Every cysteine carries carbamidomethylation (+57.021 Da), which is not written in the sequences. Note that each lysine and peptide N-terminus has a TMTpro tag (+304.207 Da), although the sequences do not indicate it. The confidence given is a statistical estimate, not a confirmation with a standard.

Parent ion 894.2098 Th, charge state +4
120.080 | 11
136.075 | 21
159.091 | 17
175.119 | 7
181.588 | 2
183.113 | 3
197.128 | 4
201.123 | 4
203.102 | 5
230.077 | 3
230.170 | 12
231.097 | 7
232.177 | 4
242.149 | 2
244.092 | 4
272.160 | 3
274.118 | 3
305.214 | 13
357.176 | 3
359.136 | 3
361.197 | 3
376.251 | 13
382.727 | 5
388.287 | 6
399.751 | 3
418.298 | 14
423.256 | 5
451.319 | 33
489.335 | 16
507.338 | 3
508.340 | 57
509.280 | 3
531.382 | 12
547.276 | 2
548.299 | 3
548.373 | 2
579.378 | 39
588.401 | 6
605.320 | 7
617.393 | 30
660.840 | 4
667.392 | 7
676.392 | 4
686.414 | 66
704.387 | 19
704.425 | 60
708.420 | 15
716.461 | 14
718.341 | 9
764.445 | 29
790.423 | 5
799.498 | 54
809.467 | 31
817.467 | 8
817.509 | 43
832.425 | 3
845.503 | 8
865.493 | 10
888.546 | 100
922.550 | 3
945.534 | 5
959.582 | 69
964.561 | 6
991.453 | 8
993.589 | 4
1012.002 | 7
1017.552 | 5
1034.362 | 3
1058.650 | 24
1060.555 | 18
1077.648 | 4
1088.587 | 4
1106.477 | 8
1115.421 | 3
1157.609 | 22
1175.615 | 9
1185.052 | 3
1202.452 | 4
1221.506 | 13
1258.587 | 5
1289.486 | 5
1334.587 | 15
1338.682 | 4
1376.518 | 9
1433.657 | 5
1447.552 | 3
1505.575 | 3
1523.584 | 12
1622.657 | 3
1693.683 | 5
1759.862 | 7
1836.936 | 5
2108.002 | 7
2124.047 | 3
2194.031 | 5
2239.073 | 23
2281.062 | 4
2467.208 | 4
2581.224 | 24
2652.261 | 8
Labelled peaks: 120.080 immonium F; 136.075 immonium Y; 183.113 int SL-H2O; 201.123 int SL; 203.102 int TE-CO; 230.077 int ND; 231.097 int TE; 242.149 int LQ; 272.160 int SLA; 305.214 whole tag; 376.251 b1; 451.319 y1; 489.335 b2; 508.340 y2; 579.378 y3; 617.393 b3; 686.414 b4-H2O; 704.425 b4; 708.420 y4; 799.498 b5-H2O; 809.467 y5; 817.509 b5; 888.546 b6; 922.550 y6; 959.582 b7; 993.589 y7; 1058.650 b8; 1185.052 y20++; 1258.587 y21++; 1759.862 y14; 2108.002 y17; 2124.047 b18; 2239.073 b19; 2581.224 b22; 2652.261 b23
Plausible peptides:
- ALQSLAAVFSSSGYQGETDLNDAITEAGK plus a sodium ion in place of a proton (+21.982 Da), site not determined - 90%
From protein: Sorting nexin-9 (Snx9, Q91VH2)
Location: 441-469
Protein's organism: Mus musculus

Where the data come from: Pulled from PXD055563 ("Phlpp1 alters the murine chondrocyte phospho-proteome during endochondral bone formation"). The sample was taken from Mus musculus. Cleaved with trypsin. Data acquired on Orbitrap Fusion Lumos.